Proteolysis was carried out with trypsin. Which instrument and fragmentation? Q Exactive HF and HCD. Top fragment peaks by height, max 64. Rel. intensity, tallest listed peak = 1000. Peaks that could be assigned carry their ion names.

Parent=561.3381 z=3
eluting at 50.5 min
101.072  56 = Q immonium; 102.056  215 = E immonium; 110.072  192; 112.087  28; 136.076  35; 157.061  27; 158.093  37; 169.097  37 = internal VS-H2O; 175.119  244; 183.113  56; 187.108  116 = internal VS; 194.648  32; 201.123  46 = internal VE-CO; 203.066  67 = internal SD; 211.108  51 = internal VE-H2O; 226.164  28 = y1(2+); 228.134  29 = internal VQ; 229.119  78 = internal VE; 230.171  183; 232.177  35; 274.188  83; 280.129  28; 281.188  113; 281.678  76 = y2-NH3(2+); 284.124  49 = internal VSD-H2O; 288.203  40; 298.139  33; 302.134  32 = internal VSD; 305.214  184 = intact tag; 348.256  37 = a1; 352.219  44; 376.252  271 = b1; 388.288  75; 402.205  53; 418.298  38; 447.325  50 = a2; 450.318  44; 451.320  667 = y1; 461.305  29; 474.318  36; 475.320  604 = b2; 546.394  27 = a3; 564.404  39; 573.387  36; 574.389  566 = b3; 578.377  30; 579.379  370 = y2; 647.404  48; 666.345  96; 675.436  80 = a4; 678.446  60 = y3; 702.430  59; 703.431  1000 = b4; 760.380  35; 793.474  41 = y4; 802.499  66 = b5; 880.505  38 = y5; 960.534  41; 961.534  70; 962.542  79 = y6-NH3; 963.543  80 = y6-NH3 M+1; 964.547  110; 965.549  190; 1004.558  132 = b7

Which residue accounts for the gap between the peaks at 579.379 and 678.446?
Between the peaks lies a gap of 99.067, matching valine (V), for which the residue mass is 99.068.

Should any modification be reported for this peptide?
Yes, it has a TMTpro tag on the N-terminus and a TMTpro tag on K10.

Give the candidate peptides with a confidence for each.
(tmtpro)-AVVEVSDVQK(tmtpro), probability 99%

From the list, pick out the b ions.
b1, b2, b3, b4, b5 and b7.

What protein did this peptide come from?
Alanine--tRNA ligase, chloroplastic/mitochondrial (EMB86, Q9FFC7), residues 608 to 617; the same sequence is also encoded elsewhere (other genes: 2).